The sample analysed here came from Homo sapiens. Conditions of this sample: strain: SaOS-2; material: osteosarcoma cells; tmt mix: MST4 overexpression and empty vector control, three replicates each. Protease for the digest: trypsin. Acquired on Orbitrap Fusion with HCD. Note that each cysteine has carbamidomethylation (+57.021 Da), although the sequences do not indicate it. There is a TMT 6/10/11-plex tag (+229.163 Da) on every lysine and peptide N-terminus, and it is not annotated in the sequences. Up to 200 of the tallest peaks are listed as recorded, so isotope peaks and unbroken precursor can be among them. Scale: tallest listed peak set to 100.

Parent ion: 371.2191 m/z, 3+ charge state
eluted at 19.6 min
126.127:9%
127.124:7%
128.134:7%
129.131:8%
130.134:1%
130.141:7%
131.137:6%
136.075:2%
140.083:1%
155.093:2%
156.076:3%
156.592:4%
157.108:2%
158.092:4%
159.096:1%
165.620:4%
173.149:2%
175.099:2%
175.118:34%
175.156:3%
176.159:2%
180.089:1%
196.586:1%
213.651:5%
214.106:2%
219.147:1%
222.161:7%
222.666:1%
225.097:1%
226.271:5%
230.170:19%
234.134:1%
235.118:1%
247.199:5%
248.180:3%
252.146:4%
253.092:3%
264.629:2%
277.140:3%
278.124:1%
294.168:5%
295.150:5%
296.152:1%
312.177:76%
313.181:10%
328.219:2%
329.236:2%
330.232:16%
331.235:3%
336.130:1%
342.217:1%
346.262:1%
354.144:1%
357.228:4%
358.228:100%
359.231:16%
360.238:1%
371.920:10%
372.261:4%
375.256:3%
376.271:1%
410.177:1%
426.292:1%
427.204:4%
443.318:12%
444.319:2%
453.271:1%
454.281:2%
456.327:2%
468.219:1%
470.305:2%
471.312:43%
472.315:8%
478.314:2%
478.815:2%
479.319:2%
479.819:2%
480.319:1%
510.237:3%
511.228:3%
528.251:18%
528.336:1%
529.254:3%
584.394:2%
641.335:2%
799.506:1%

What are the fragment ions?
175.12 → y1 +R
312.18 → y2 +H
156.59 → y2²⁺
427.20 → y3 +D
214.11 → y3²⁺
528.25 → y4 +T
264.63 → y4²⁺
641.34 → y5 +I
252.15 → y6³⁺ +I
358.23 → b1 +Q
471.31 → b2 +I
584.39 → b3 +I
157.11 → y1-H2O
158.09 → y1-NH3
294.17 → y2-H2O
295.15 → y2-NH3
410.18 → y3-NH3
510.24 → y4-H2O
511.23 → y4-NH3
454.28 → b2-NH3
330.23 → a1
443.32 → a2
225.10 → internal DH-CO
253.09 → internal DH
230.17 → tag ion
126.13 → reporter ion
127.12 → reporter ion
128.13 → reporter ion
129.13 → reporter ion
130.13 → reporter ion
130.14 → reporter ion
131.14 → reporter ion
159.10 → y1-NH3 iso1
296.15 → y2-NH3 iso1
313.18 → y2 iso1
331.24 → a1 iso1
359.23 → b1 iso1
360.24 → b1 iso2
444.32 → a2 iso1
472.32 → b2 iso1
529.25 → y4 iso1

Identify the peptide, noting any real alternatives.
QIITDHR (prob. 0.99)